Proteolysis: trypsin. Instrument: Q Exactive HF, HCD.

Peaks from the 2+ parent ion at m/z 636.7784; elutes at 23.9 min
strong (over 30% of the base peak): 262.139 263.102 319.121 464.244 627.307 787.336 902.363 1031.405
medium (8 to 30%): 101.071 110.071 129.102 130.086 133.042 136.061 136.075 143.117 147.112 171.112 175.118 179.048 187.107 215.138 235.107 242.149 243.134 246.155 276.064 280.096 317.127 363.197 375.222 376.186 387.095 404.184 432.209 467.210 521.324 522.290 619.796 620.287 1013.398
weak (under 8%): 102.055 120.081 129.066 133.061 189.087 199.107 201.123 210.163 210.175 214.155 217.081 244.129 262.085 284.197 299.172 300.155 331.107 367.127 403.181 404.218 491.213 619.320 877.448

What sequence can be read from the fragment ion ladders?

Precursor (2+) at m/z 636.7784: neutral mass 1271.542 Da.

The y series is read from the C-terminus and starts from water plus a proton (19.018):
y1 175.118: +156.100 = R
y3 363.197: +188.079 = a gap that could be G + M, or S + T
y4 464.244: +101.047 = T
y5 627.307: +163.063 = Y
y6 787.336: +160.029 = C(+57.02)
y7 902.363: +115.027 = D
y8 1031.405: +129.042 = E
Intact peptide (MH+) less the final y ion: 241.14 = a gap that could be L/I + Q

b ladder, starting at 1.007 for a proton, read from the N-terminus:
b ion 129.066: +128.059 = a gap that could be Q, or A + G
b ion 242.149: +113.083 = L/I

Result: <128.059>LEDC[+57.0215]YT<188.079>R, incomplete where a mass is shown. Mass does not tell L from I, so L stands for either.

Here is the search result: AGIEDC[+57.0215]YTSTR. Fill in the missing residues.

128.059: AG, 128.059 by calculation
188.079: ST, 188.080 by calculation
Whole peptide: calculated 1271.545 Da, measured 1271.542.

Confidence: confident
Interpreted peaks:
101.071  a2
102.055  E immonium
129.066  b2
133.042  C(cam) immonium
136.075  Y immonium
143.117  int. GI-CO
171.112  int. GI
175.118  y1
189.087  int. TS
214.155  a3
215.138  int. IE-CO
242.149  b3
243.134  int. IE
276.064  int. DC[+57.0215]
300.155  int. GIE
363.197  y3
464.244  y4
627.307  y5
787.336  y6
902.363  y7
1013.398  y8-H2O
1031.405  y8